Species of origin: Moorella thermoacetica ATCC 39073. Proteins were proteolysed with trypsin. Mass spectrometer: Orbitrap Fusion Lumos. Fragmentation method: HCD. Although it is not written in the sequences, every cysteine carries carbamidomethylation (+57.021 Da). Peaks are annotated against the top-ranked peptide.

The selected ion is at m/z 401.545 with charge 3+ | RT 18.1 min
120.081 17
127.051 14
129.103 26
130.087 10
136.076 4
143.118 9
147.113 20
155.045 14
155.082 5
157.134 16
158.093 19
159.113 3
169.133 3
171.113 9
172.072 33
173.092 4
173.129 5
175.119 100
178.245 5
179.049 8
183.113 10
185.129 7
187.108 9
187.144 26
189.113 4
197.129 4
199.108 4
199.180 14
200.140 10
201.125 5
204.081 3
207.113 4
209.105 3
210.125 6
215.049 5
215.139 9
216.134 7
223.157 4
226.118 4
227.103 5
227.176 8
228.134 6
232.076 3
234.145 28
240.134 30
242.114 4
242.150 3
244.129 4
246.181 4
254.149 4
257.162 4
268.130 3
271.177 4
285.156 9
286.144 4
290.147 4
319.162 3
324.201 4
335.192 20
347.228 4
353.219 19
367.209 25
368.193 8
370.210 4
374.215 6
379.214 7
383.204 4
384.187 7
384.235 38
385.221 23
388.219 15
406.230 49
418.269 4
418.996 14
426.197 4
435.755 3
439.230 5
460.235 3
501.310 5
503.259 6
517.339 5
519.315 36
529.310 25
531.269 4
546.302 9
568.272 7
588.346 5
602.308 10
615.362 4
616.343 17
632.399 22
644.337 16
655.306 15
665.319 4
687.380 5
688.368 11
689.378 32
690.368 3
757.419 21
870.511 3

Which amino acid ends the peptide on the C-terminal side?
Arginine (R).

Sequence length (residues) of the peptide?
10 residues long.

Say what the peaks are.
y1 +R 175.119
y4 +KPE 529.310
y5 +D 644.337
y6 +L 757.419
y6++ 379.214
y7 +I 870.511
y7++ 435.755
b2 +AC 232.076
y1-NH3 158.093
y3-H2O 383.204
y3-NH3 384.187
y6-H2O++ 370.210
a2 204.081

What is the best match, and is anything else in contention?
#1 ACTILDKPER - firm

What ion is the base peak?
That peak, m/z 175.119, is y1: the last residue (R), charge 1+.

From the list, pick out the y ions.
y1, y4, y5, y6 and y7.

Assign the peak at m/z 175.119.
That's y1 at m/z 175.119, in other words the last residue (R), charge 1+.

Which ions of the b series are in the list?
b2.